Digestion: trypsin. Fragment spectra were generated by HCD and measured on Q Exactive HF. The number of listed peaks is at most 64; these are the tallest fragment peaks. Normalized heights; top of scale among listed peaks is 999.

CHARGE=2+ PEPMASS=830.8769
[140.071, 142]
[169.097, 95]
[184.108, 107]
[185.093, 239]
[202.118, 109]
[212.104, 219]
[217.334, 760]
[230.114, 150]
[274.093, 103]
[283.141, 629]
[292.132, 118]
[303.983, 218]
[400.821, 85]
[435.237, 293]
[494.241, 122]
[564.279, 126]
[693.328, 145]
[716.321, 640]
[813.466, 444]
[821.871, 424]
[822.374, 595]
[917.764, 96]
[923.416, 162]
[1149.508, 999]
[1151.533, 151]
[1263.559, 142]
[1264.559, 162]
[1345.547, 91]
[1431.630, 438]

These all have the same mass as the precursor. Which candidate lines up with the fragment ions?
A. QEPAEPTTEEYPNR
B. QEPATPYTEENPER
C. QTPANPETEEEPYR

Answer: C
In terms of matched b and y ions, the counts are 0 for A, 0 for B and 10 for C.

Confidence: 0.99
Peak annotations:
y3 435.24
y4 564.28
y5 693.33
y6 822.37
y7 923.42
y9 1149.51
y10 1263.56
y12 1431.63
y12^2 716.32
b2 230.11
b2-H2O 212.10
b5-H2O 494.24
a2 202.12
parent-H2O^2 821.87
PA internal 169.10
PAN internal 283.14
y10 M+1 1264.56